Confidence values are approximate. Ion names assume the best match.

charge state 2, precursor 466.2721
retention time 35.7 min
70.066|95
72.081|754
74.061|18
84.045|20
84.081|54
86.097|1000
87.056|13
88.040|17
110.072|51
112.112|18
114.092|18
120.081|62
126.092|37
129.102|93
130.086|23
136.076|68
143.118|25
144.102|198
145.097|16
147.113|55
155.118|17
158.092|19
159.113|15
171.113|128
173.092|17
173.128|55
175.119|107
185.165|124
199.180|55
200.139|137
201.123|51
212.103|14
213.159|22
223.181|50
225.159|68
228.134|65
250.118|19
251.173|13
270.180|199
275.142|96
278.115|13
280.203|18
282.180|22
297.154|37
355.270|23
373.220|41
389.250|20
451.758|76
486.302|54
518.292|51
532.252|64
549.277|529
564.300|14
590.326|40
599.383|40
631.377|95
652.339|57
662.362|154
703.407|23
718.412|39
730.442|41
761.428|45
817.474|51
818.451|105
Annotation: y1 175.12; y4 549.28; y4(2+) 275.14; y5 662.36; y6 761.43; y7 818.45; b2 171.11; b3 270.18; y1-NH3 158.09; y4-NH3 532.25; a2 143.12; VL-CO internal 185.17; PN internal 212.10; VL internal 213.16; NY-CO internal 250.12; NY internal 278.12; P immonium 70.07; V immonium 72.08; L/I immonium 86.10; N immonium 87.06; Y immonium 136.08
Plausible peptides: {"LGVLPNYR": 0.98}
Chemical formula: C43H70N12O11; Mass error: +1.0 ppm; Share of listed intensity explained: 65%; Termini: one end was not made by the enzyme; Order taken from the database: P5-Y7

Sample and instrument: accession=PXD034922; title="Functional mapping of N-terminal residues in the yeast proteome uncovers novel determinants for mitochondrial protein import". Organism: Saccharomyces cerevisiae. Recorded for this sample: strain: BY4741; material: cells; genotype: ARD1-protein A tagged; treatment: bait Ard1p (NatA); extract: IgG affinity purification of translating ribosomes (sel-TRAP). Proteins were digested with trypsin. Precursors were fragmented using HCD; instrument: Q Exactive.